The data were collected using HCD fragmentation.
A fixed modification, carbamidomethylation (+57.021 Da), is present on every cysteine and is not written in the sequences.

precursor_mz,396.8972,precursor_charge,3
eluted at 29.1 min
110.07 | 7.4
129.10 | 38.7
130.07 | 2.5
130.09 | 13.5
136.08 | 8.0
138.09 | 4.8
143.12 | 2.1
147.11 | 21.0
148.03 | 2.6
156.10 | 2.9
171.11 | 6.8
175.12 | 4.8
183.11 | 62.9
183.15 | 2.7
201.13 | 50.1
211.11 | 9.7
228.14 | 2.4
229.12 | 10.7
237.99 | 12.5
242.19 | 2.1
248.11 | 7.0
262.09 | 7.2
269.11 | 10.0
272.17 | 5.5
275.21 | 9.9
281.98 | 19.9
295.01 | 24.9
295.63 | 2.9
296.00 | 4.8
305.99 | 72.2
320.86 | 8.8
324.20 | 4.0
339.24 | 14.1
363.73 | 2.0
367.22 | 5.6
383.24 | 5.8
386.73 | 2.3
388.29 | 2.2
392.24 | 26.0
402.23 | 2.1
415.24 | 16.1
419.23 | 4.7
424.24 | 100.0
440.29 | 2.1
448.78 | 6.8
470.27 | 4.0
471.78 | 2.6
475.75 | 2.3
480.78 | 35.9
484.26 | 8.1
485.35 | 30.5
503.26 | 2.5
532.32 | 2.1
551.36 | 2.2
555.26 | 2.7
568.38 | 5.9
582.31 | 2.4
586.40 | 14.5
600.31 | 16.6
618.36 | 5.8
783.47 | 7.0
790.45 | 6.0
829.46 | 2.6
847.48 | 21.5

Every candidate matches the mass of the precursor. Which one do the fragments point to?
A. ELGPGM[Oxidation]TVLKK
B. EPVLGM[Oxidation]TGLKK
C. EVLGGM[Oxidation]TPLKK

Choice C (EVLGGM[Oxidation]TPLKK).

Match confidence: 99%
Interpreted peaks:
129.10	y1-18
130.09	y1-17
143.12	internal-LG-28
147.11	y1
171.11	internal-LG
201.13	a2
211.11	b2-18
228.14	internal-LGG
229.12	b2
242.19	internal-LK
262.09	internal-GGM[Oxidation]
275.21	y2
320.86	y9(3+)
324.20	b3-18
339.24	internal-PLK
367.22	y6(2+)
386.73	y7-18(2+)
388.29	y3
392.24	y8-64(2+)
415.24	y8-18(2+)
424.24	y8(2+)
440.29	internal-TPLK
448.78	y9-64(2+)
471.78	y9-18(2+)
480.78	y9(2+)
485.35	y4
568.38	y5-18
586.40	y5
783.47	y8-64
790.45	y7
829.46	y8-18
847.48	y8